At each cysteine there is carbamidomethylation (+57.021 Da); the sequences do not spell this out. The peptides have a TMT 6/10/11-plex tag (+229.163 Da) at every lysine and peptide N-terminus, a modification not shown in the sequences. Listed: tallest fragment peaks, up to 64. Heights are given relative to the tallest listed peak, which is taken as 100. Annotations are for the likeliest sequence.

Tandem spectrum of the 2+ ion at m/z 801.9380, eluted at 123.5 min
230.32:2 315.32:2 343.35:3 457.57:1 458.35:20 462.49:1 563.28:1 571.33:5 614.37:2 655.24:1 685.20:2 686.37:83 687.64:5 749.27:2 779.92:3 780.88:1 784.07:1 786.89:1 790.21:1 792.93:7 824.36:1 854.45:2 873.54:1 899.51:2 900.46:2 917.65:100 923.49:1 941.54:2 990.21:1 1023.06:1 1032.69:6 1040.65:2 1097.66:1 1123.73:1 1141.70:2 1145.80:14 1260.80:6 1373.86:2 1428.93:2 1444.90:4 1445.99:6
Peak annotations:
mz,ion
917.65,y8
1032.69,y9
1145.80,y10
1260.80,y11
343.35,b1
458.35,b2
571.33,b3
686.37,b4
854.45,b6
941.54,b7
1040.65,b8
1141.70,b9
792.93,parent-H2O^2+
Plausible peptides:
#1 LDIDPASVTWTR | 99%
PTMs: only the fixed ones | Elemental formula: C69[13C]4H116N17[15N]O22 | Mass error: -0.1 ppm | Bond coverage: 8 of 11 | Taxon: Paratrimastix pyriformis | Observed mass: 1601.861 Da | Residues the ladder does not order: P5-A6, W10-R12

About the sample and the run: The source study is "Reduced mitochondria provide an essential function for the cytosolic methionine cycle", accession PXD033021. The sample material stems from Paratrimastix pyriformis. Sample details: material: cells; tmt channels: differential centrifugation subcellular fractions (LOPIT). Proteins were cut into peptides with trypsin. The spectra come from Orbitrap Fusion, and fragmentation was by CID. Fragment tolerance: 0.5 m/z.